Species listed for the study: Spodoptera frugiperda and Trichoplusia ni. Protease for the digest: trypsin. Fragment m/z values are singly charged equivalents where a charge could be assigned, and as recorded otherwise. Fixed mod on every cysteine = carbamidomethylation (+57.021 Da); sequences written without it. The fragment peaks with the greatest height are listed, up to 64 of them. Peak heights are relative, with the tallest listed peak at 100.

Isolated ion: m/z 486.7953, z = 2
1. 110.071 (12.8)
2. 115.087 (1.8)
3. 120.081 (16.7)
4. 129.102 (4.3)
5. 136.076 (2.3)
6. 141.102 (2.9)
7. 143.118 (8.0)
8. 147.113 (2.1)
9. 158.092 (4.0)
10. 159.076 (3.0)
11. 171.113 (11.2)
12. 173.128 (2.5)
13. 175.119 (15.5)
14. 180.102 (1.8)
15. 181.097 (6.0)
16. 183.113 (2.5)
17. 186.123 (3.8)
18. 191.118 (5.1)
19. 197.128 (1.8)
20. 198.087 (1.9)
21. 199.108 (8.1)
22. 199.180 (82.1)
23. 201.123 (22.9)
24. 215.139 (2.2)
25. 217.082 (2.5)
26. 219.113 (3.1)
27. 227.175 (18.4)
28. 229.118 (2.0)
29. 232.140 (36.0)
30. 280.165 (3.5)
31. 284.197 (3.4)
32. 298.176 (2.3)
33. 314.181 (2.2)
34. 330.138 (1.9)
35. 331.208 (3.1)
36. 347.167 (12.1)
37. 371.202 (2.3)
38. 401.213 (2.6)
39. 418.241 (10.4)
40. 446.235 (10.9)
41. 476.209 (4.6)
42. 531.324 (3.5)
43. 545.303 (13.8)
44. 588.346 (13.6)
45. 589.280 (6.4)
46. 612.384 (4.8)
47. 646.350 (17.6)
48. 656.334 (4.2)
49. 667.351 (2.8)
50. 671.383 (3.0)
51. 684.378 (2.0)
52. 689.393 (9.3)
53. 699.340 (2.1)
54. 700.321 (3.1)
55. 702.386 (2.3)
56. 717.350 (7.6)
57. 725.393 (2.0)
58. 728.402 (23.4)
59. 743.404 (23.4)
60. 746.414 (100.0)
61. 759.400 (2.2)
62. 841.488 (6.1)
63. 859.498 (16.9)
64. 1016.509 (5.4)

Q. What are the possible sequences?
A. LLGTGLSGVR
Match confidence: near certain

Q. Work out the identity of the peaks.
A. y1 175.119, y3 331.208, y4 418.241, y5 531.324, y6 588.346, y7 689.393, y8 746.414, y9 859.498, b2 227.175, b3 284.197, y1-NH3 158.092, y3-NH3 314.181, y4-NH3 401.213, y7-H2O 671.383, y8-H2O 728.402, y9-H2O 841.488, a2 199.180, LG-CO internal 143.118, GT internal 159.076, LG internal 171.113, LS-CO internal 173.128, LS-H2O internal 183.113, LS internal 201.123

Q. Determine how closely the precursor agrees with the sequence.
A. The theoretical value, m/z 486.7955, yields a relative error of -0.3 ppm.